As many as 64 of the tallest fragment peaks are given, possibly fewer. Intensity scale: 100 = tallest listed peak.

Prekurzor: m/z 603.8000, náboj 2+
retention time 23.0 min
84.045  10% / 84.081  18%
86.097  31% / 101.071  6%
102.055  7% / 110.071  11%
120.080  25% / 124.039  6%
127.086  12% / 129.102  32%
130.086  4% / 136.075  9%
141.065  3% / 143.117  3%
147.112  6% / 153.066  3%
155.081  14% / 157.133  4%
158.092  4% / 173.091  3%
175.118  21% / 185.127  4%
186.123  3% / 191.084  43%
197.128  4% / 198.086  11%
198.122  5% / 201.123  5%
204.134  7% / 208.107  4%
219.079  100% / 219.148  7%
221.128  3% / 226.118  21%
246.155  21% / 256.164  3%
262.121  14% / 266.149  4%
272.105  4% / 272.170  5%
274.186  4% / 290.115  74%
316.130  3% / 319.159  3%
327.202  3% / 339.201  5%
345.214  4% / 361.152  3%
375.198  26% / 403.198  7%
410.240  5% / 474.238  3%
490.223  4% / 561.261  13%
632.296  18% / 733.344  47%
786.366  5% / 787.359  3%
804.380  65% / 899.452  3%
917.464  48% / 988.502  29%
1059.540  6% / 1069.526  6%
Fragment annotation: [(175.118, "y1 +R"), (246.155, "y2 +A"), (375.198, "y3 +E"), (490.223, "y4 +D"), (561.261, "y5 +A"), (632.296, "y6 +A"), (733.344, "y7 +T"), (804.380, "y8 +A"), (917.464, "y9 +L"), (988.502, "y10 +A"), (1059.540, "y11 +A"), (219.079, "b2 +M[+15.9949]A"), (290.115, "b3 +A"), (403.198, "b4 +L"), (474.238, "b5 +A"), (158.092, "y1-NH3"), (786.366, "y8-H2O"), (787.359, "y8-NH3"), (899.452, "y9-H2O"), (155.081, "b2-CH4SO"), (226.118, "b3-CH4SO"), (272.105, "b3-H2O"), (339.201, "b4-CH4SO"), (410.240, "b5-CH4SO"), (191.084, "a2"), (262.121, "a3"), (157.133, "internal-AL-CO"), (173.091, "internal-AT"), (185.127, "internal-AL"), (256.164, "internal-AAL"), (327.202, "internal-AALA"), (84.045, "imm(E-H2O)"), (86.097, "imm(L/I)"), (102.055, "imm(E)")]
Peptide: M[+15.9949]AALATAADEAR
Certainty: 90%
Modified residues: oxidation on M1; Molecular formula: C48H83N15O19S; Precursor mass error: +11.9 ppm; Backbone bonds with an ion: 11 of 11; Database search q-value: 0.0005; Source protein: Transketolase (PTTT1_LOCUS46362, A0A8J9SVE5); Position in protein: 16-27; Taxon: Phaeodactylum tricornutum; Order not shown by the fragments: none

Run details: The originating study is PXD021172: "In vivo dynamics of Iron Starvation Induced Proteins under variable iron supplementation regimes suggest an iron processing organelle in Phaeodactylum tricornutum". Sample: Phaeodactylum tricornutum. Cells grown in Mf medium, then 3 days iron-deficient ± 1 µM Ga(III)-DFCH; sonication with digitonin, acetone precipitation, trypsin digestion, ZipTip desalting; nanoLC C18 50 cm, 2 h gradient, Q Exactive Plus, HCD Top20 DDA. Sample conditions: material: cells. The protease here was trypsin. MS/MS acquired on Q Exactive Plus.